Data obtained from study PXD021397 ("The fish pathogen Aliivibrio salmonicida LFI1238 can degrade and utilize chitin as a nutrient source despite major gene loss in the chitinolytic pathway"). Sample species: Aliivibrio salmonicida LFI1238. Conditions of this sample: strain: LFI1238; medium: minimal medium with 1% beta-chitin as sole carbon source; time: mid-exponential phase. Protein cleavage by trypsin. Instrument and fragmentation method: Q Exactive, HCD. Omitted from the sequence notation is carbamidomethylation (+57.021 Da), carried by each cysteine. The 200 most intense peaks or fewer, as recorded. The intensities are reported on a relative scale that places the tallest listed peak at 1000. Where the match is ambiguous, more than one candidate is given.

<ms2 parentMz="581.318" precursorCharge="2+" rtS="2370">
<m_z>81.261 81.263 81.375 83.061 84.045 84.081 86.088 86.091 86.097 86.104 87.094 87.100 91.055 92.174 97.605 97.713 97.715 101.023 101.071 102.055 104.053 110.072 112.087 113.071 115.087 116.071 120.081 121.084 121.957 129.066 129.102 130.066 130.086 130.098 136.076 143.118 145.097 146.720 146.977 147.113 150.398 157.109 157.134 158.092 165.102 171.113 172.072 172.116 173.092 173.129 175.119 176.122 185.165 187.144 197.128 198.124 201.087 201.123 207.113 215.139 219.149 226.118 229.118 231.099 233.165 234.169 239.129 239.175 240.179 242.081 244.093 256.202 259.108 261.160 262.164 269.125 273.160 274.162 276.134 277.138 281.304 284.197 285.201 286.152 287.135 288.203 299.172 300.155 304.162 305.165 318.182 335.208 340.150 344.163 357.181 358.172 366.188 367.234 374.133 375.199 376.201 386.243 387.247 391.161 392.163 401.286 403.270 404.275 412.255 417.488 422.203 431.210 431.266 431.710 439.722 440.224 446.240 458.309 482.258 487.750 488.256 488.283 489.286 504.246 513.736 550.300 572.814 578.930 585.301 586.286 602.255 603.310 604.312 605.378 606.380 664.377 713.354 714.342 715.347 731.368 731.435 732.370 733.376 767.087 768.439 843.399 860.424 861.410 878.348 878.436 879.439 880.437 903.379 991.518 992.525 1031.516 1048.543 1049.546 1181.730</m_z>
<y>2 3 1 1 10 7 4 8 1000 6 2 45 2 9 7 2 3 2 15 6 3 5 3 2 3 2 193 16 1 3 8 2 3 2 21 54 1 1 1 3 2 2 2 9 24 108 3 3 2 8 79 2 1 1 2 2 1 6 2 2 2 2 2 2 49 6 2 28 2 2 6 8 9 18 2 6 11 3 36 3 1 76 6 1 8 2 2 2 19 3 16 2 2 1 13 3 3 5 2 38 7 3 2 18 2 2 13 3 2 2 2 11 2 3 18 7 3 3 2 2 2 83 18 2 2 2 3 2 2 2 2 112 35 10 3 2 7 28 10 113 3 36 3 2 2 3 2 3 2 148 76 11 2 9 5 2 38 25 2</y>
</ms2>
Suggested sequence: IGIFQDLAER
How sure: 99%
Elemental formula: C52H84N14O16; Share of listed intensity explained: 90%; Backbone bonds with an ion: 9 of 9; Protein: RNA chaperone ProQ (proQ, B6ELC5); Residues: 36-45; Protein's organism: Aliivibrio salmonicida; Precursor neutral mass: 1160.621 Da
Annotation: immonium E-H2O 84.05; immonium L/I 86.10; immonium L/I M+1 87.10; immonium Q 101.07; immonium E 102.06; immonium R-NH3 112.09; immonium F 120.08; immonium F M+1 121.08; a2 143.12; y1-H2O 157.11; y1-NH3 158.09; b2 171.11; b2 M+1 172.12; internal AE-CO 173.09; y1 175.12; y1 M+1 176.12; internal AE 201.09; internal DL-CO 201.12; internal DL 229.12; internal IF-CO 233.17; internal IF-CO M+1 234.17; internal QD 244.09; a3 256.20; internal IF 261.16; internal IF M+1 262.16; internal FQ 276.13; internal FQ M+1 277.14; b3 284.20; b3 M+1 285.20; y2-H2O 286.15; y2-NH3 287.14; internal DLA 300.16; y2 304.16; y2 M+1 305.17; internal GIF 318.18; y6-H2O 2+ 357.18; y3-NH3 358.17; y6 2+ 366.19; y3 375.20; y3 M+1 376.20; internal FQD 391.16; internal FQD M+1 392.16; a4 403.27; a4 M+1 404.28; y7-NH3 2+ 431.21; b4 431.27; y7-NH3 2+ M+1 431.71; y7 2+ 439.72; y7 2+ M+1 440.22; internal GIFQ 446.24; y8-NH3 2+ 487.75; y8-NH3 2+ M+1 488.26; y4 488.28; y4 M+1 489.29; internal IFQD 504.25; y5-H2O 585.30; y5-NH3 586.29; y5 603.31; y5 M+1 604.31; y6-H2O 713.35; y6-NH3 714.34; y6-NH3 M+1 715.35; y6 731.37; y6 M+1 732.37; y6 M+2 733.38; y7-H2O 860.42; y7-NH3 861.41; y7 878.44; y7 M+1 879.44; y7 M+2 880.44; y8 991.52; y8 M+1 992.53; y9-NH3 1031.52; y9 1048.54; y9 M+1 1049.55